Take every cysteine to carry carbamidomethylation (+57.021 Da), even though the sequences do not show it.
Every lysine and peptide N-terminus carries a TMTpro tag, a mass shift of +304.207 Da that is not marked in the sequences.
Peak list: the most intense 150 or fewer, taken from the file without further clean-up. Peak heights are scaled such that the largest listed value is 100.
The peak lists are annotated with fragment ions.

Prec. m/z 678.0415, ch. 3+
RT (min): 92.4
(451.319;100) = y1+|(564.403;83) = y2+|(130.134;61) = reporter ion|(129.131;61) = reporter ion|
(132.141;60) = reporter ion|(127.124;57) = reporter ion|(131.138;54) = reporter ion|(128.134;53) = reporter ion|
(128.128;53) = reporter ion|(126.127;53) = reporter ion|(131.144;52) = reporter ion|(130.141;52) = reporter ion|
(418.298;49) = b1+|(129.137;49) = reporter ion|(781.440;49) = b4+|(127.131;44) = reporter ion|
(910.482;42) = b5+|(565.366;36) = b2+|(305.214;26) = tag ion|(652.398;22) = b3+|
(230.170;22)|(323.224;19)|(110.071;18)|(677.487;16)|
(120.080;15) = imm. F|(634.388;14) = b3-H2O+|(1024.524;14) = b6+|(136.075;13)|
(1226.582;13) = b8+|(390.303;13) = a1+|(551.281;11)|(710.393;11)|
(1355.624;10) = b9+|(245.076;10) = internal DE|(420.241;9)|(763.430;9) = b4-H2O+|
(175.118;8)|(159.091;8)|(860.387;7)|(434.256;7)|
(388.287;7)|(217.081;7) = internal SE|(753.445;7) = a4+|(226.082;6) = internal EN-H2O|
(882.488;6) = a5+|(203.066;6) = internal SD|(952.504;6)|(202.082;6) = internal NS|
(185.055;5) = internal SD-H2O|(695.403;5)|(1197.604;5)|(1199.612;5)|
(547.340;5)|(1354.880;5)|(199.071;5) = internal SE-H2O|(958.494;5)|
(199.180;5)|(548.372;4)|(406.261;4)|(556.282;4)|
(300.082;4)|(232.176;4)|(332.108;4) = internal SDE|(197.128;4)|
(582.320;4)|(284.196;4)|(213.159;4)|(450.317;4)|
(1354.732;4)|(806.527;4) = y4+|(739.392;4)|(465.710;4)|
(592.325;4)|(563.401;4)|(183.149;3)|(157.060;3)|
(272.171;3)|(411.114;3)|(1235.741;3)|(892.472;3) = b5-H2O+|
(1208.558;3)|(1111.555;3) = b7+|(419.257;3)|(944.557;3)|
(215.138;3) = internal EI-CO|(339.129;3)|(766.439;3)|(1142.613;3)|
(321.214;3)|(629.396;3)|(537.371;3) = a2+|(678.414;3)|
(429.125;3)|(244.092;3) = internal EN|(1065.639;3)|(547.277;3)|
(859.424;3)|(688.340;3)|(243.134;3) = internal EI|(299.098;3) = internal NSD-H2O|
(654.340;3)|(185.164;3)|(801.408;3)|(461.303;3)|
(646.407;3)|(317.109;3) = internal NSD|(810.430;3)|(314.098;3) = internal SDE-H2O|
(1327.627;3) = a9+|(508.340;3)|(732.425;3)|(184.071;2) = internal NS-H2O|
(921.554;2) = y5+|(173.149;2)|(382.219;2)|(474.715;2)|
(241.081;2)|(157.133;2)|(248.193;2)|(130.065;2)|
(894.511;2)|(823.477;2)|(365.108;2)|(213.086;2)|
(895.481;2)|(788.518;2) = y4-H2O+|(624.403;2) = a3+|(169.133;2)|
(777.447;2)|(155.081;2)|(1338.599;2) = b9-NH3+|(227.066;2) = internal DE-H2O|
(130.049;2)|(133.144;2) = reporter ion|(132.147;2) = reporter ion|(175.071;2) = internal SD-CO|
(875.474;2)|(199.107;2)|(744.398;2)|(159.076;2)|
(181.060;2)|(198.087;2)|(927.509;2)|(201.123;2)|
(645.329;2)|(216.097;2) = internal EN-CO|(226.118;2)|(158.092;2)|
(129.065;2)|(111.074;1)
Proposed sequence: IFSEENSDEIIK
ID confidence: 99%
Calculated monoisotopic mass: 2031.1021 Da | Error: +0.3 ppm | Backbone bonds with an ion: 11 of 11 | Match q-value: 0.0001 | From protein: Anaphase-promoting complex subunit 4 (Anapc4, Q91W96) | Location: 155-166 | Species: Mus musculus | Order not shown by the fragments: none

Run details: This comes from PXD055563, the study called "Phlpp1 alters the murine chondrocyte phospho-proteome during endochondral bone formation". The sample material stems from Mus musculus. Recorded for this sample: material: chondrocytes; extract: total protein (unenriched); fraction: 11. Digest: trypsin. The mass spectrometer used for acquisition was Orbitrap Fusion Lumos.